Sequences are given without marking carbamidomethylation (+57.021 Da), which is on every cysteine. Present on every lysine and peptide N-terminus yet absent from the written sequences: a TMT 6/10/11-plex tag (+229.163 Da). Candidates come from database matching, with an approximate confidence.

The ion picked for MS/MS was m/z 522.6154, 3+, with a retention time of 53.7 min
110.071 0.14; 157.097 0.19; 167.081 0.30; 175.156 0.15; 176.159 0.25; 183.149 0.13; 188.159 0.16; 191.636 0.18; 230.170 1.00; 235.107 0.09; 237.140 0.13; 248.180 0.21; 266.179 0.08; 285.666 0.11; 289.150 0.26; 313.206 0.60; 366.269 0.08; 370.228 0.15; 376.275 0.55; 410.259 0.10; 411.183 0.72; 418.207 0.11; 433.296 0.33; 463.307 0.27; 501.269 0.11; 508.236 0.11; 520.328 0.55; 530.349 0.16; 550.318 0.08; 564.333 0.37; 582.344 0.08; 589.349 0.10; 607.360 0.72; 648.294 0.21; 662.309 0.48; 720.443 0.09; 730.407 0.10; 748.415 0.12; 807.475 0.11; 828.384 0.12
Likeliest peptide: T[+79.9663]PPGPSLSGSK - secure, 99%
Matched intensity: 55%
Cleavages seen: 9 of 10
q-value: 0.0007
From protein: Serine/arginine repetitive matrix protein 2 (SRRM2, Q9UQ35)
Residues the ladder does not order: P3-G4
Fragment ions:
m/z 376.275: y1
m/z 463.307: y2
m/z 520.328: y3
m/z 607.360: y4
m/z 720.443: y5
m/z 807.475: y6
m/z 411.183: b1
m/z 508.236: b2
m/z 662.309: b4
m/z 589.349: y4-H2O
m/z 410.259: b2-H3PO4
m/z 564.333: b4-H3PO4
m/z 748.415: b6-H3PO4
m/z 828.384: b6-H2O
m/z 230.170: cleaved tag

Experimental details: Organism: Homo sapiens. Proteins were subjected to digestion with trypsin. Instrument | Q Exactive.